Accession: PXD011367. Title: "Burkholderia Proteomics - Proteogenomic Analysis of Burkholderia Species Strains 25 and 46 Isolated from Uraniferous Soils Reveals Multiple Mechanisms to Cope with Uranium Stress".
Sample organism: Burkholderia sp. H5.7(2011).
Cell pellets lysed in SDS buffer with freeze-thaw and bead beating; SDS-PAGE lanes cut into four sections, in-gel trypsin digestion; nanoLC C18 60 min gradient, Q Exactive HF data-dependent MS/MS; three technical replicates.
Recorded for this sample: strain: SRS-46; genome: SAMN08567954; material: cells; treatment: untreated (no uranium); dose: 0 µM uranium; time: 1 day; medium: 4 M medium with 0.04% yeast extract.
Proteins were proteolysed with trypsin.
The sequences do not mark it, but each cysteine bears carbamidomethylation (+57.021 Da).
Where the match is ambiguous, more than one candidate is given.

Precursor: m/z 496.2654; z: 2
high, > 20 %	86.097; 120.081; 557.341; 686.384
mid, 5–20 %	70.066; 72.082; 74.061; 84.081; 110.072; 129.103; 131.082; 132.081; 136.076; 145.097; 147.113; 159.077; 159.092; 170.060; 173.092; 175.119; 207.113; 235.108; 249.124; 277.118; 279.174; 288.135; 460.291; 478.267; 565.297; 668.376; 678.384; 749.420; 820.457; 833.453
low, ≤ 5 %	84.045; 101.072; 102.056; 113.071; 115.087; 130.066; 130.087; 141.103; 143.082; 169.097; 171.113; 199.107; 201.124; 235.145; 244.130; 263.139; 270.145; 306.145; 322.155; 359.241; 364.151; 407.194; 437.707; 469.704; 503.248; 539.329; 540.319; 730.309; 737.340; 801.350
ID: ASFEPTALR
Match confidence: 0.99
Chemical formula: C44H70N12O14
Precursor error: +2.8 ppm
Explained intensity: 63%
Cleavages seen: 6 of 8
Precursor neutral mass: 990.516 Da
Fragment assignments: Imm-P 70.066, Imm-T 74.061, Imm-E-H2O 84.045, Imm-L/I 86.097, Imm-E 102.056, Imm-F 120.081, a2 131.082, b2 159.077, internal-PT-CO 171.113, y1 175.119, internal-PT 199.107, internal-SF-CO 207.113, internal-SF 235.108, internal-FE-CO 249.124, internal-PTA 270.145, internal-FE 277.118, y5²⁺ 279.174, b3-H2O 288.135, b3 306.145, y3 359.241, internal-SFE 364.151, y4 460.291, y5-H2O 539.329, y5-NH3 540.319, y5 557.341, y6-H2O 668.376, y6 686.384, y7 833.453
Looks chimeric with: TAAALSPFSK [z=2] - y1 147.113, b2 173.092, b3 244.130, y4 478.267, y5 565.297, y6 678.384, y7 749.420, y8 820.457